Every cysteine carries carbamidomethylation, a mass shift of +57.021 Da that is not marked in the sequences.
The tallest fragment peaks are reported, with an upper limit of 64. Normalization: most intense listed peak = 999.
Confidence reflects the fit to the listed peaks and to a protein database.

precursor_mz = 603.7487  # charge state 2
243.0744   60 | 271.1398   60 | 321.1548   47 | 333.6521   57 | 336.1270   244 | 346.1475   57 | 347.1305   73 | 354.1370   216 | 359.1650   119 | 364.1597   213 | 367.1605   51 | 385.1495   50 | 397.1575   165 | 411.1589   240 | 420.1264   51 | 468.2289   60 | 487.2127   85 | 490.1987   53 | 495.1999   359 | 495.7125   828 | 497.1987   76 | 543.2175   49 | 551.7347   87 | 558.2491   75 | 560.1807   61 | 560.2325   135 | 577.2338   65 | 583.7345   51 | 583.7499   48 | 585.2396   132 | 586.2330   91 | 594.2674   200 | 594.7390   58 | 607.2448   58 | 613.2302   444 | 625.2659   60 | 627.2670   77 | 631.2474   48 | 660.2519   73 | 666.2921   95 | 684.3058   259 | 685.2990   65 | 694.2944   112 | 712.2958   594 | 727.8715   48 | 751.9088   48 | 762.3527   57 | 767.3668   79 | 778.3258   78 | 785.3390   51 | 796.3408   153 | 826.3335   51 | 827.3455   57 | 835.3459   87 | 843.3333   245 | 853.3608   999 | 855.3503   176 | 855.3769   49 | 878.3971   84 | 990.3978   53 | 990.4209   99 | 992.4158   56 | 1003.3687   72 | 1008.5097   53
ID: SEHGW[+15.9949]VMCGK
P(correct): 0.99
Other contenders: nothing close
PTMs: oxidation on W5
Chemical formula: C50H75N15O16S2
Error: -10.7 ppm
Intensity explained: 67%
Observed mass: 1205.483 Da
Identified fragments:
243.0744   60 unassigned | 271.1398   60 unassigned | 321.1548   47 unassigned | 333.6521   57 unassigned | 336.1270   244 b3-H2O | 346.1475   57 unassigned | 347.1305   73 y3-NH3 | 354.1370   216 b3 | 359.1650   119 int. GW[+15.9949]V | 364.1597   213 y3 | 367.1605   51 unassigned | 385.1495   50 unassigned | 397.1575   165 int. HGW[+15.9949] | 411.1589   240 b4 | 420.1264   51 unassigned | 468.2289   60 unassigned | 487.2127   85 unassigned | 490.1987   53 unassigned | 495.1999   359 y4 | 495.7125   828 y8++ | 497.1987   76 unassigned | 543.2175   49 unassigned | 551.7347   87 unassigned | 558.2491   75 unassigned | 560.1807   61 unassigned | 560.2325   135 y9++ | 577.2338   65 unassigned | 583.7345   51 unassigned | 583.7499   48 unassigned | 585.2396   132 a5 | 586.2330   91 unassigned | 594.2674   200 y5 | 594.7390   58 precursor-H2O++ | 607.2448   58 unassigned | 613.2302   444 b5 | 625.2659   60 unassigned | 627.2670   77 unassigned | 631.2474   48 unassigned | 660.2519   73 unassigned | 666.2921   95 unassigned | 684.3058   259 a6 | 685.2990   65 unassigned | 694.2944   112 unassigned | 712.2958   594 b6 | 727.8715   48 unassigned | 751.9088   48 unassigned | 762.3527   57 unassigned | 767.3668   79 unassigned | 778.3258   78 unassigned | 785.3390   51 unassigned | 796.3408   153 y6 | 826.3335   51 unassigned | 827.3455   57 unassigned | 835.3459   87 unassigned | 843.3333   245 b7 | 853.3608   999 y7 | 855.3503   176 unassigned | 855.3769   49 unassigned | 878.3971   84 unassigned | 990.3978   53 unassigned | 990.4209   99 y8 | 992.4158   56 unassigned | 1003.3687   72 b8 | 1008.5097   53 unassigned

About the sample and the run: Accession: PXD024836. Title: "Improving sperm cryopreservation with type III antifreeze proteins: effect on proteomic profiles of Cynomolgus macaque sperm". Conditions of this sample: organism: Macaca fascicularis; material: sperm. The proteins underwent trypsin digestion. Note that the instrument was timsTOF Pro.